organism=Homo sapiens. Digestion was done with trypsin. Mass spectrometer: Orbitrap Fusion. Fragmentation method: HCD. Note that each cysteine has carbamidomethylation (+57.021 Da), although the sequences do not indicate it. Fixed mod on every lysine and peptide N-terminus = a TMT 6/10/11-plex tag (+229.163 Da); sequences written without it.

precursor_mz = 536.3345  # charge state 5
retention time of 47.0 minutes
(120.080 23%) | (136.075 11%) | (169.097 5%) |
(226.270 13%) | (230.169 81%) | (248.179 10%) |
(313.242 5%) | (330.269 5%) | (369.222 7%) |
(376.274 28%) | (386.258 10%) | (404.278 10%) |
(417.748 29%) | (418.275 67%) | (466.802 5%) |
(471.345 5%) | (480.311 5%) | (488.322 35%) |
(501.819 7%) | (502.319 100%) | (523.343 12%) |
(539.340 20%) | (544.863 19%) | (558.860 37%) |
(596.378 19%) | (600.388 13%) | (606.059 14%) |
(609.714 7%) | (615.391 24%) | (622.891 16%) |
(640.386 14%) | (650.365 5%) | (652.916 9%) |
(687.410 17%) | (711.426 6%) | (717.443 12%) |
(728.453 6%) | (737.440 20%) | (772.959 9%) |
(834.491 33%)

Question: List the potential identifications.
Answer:
  TFKPAIQELKPPTYK	confident

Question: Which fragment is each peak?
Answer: imm F at 120.08 | imm Y at 136.08 | int(PA) at 169.10 | tag ion at 230.17 | y(4)^2+ at 369.22 | y(1) at 376.27 | y(5)^2+ at 417.75 | b(3)^2+ at 418.28 | b(4)^2+ at 466.80 | int(LK) at 471.35 | b(5)^2+ at 502.32 | y(2) at 539.34 | b(6)^2+ at 558.86 | y(6)^2+ at 596.38 | int(ELK) at 600.39 | b(10)^3+ at 615.39 | b(7)^2+ at 622.89 | y(3) at 640.39 | y(7)^2+ at 652.92 | b(8)^2+ at 687.41 | y(8)^2+ at 717.44 | int(QELK) at 728.45 | y(4) at 737.44 | y(9)-NH3^2+ at 772.96 | y(5) at 834.49